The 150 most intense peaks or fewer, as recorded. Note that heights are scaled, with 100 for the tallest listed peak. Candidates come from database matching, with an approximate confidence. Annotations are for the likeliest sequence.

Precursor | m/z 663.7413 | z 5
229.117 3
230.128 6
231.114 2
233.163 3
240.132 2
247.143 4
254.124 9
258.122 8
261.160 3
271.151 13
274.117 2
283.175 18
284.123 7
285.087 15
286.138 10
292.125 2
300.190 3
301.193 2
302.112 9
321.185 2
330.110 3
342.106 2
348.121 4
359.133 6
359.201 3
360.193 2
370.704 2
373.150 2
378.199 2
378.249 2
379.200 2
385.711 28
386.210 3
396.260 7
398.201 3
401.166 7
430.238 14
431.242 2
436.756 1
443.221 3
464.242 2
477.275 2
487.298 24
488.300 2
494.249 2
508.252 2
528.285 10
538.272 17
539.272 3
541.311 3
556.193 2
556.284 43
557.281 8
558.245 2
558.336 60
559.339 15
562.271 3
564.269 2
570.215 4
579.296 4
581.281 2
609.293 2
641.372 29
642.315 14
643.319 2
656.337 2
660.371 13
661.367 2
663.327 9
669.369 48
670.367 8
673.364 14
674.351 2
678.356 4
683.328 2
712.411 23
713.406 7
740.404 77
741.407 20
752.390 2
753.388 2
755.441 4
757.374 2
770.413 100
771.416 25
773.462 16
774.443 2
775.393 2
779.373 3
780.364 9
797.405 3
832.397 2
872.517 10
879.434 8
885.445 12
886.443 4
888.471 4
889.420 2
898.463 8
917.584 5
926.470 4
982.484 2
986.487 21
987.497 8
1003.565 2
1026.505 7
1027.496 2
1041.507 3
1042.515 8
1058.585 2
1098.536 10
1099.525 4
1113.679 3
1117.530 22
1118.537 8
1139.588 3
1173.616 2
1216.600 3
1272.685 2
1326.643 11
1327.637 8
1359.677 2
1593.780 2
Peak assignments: 487.298 is y4 | 558.336 is y5 | 673.364 is y6 | 770.413 is y7 | 385.711 is y7++ | 885.445 is y8 | 443.221 is y8++ | 986.487 is y9 | 1117.530 is y10 | 1216.600 is y11 | 1593.780 is y14 | 797.405 is y14++ | 271.151 is b2 | 556.284 is b5 | 669.369 is b6 | 740.404 is b7 | 370.704 is b7++ | 1041.507 is b9 | 1098.536 is b10 | 1326.643 is b12 | 541.311 is y5-NH3 | 656.337 is y6-NH3 | 1099.525 is y10-H2O | 254.124 is b2-NH3 | 538.272 is b5-H2O | 528.285 is a5 | 641.372 is a6 | 712.411 is a7 | 229.117 is int(LD) | 230.128 is int(AW-CO) | 231.114 is int(VM) | 258.122 is int(AW) | 274.117 is int(WD-CO) | 283.175 is int(PGK) | 284.123 is int(PDA) | 286.138 is int(PTS) | 302.112 is int(WD) | 330.110 is int(MTD-H2O) | 348.121 is int(MTD) | 359.133 is int(WDG) | 360.193 is int(LYT-H2O) | 373.150 is int(AWD) | 378.199 is int(LYT) | 396.260 is int(PGKL) | 398.201 is int(DPGK) | 401.166 is int(DGLD) | 660.371 is int(PGKLYT) | 386.210 is y7++ iso1 | 488.300 is y4 iso1 | 539.272 is b5-H2O iso1 | 559.339 is y5 iso1 | 670.367 is b6 iso1 | 741.407 is b7 iso1 | 771.416 is y7 iso1 | 886.443 is y8 iso1 | 987.497 is y9 iso1 | 1118.537 is y10 iso1 | 1327.637 is b12 iso1
Hits: {"NRPTSIAWDGLDPGKLYTLVMTDPDAPSRK": "99%"}
PTMs: none
Chemical formula: C146H232N40O46S
Error: -1.9 ppm
Bond coverage: 16 of 29
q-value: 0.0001
From protein: Phosphatidylethanolamine-binding protein 1 (PEBP1, A0ABI7Z938)
Protein's organism: Felis catus
Observed mass: 3313.670 Da

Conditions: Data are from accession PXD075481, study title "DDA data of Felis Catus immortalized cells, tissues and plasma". Taxon: Felis catus. Tissue homogenized in 8 M urea, reduced (TCEP), alkylated (iodoacetamide), trypsin digested, C18 cleaned; nanoLC DDA on Q Exactive HF, mostly 4 h gradients, three replicate runs per tissue. Recorded for this sample: material: brain tissue; health: healthy. Digested with trypsin. The fragmentation method was HCD, and the measurements were made on Q Exactive HF.